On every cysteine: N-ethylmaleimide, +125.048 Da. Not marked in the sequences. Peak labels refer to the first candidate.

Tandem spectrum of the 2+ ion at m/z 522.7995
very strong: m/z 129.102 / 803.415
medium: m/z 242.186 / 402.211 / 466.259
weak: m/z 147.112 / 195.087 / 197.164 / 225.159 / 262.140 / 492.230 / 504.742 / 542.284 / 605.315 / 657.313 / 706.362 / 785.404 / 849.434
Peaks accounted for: 129.102 (y1-H2O), 147.112 (y1), 225.159 (b2-NH3), 242.186 (b2), 262.140 (y2), 402.211 (y7 2+), 466.259 (y8 2+), 492.230 (y4), 542.284 (internal PTLTE), 605.315 (y5), 657.313 (internal PTLTED), 706.362 (y6), 785.404 (y7-H2O), 803.415 (y7)
Call: LKPTLTEDK
Assignment confidence: 0.99
Modifications: none
Molecular formula: C46H81N11O16
Monoisotopic mass: 1043.5863 Da
Intensity explained: 96%
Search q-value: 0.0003
Stretches of unproven order: T6-E7

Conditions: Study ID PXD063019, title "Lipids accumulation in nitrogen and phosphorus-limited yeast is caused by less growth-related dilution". Species in the dataset: Yarrowia lipolytica and Rhodotorula toruloides. Recorded for this sample: strain: IFO0880; material: cells; method: label-free data-dependent acquisition, Orbitrap Fusion Lumos. Protein digestion was performed with trypsin. Fragmentation: HCD.